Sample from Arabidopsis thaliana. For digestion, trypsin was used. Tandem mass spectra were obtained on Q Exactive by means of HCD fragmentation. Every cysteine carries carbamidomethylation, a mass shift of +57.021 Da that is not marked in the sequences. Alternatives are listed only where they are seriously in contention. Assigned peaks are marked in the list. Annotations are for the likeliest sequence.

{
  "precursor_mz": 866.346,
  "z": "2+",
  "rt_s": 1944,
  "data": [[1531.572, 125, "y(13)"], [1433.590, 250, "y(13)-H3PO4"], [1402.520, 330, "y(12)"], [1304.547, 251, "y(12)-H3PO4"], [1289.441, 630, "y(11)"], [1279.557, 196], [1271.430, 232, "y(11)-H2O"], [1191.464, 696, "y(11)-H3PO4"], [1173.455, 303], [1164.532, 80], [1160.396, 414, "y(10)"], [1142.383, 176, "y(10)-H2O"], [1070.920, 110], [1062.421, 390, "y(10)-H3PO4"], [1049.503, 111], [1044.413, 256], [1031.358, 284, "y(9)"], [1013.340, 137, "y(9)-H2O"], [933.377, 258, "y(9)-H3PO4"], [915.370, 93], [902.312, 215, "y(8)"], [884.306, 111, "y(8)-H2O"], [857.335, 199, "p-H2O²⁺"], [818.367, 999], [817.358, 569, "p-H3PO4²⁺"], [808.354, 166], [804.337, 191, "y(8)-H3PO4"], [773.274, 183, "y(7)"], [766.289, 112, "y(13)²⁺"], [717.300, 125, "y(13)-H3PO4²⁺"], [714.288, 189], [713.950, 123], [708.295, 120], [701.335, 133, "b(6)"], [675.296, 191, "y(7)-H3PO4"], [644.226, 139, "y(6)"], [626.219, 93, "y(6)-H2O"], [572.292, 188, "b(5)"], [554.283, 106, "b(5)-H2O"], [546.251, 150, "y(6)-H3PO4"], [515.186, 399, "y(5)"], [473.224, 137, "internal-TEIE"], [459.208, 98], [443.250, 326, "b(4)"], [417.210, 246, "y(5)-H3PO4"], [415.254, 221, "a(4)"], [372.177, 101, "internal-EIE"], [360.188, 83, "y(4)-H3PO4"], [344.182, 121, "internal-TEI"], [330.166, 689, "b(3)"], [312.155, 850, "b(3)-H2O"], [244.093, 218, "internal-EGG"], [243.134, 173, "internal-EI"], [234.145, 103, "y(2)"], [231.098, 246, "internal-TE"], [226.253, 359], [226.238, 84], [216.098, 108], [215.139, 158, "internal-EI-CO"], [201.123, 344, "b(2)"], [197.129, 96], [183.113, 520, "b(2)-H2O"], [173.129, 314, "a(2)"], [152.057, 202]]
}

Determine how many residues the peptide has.
Its length is 15 residues.

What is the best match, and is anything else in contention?
- VTEIEEEEEEGGS[Phospho]SK (85%)
- VTEIEEEEEEGGSS[Phospho]K (15%)
Localization is not certain.

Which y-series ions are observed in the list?
y2, y5, y6, y7, y8, y9, y10, y11, y12 and y13.

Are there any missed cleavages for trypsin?
No site was missed.

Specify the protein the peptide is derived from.
Pyridoxal phosphate (PLP)-dependent transferases superfamily protein (At5g66950, A0A5S9YHY8), residues 586 to 600 (not unique: other genes encoding it, 3).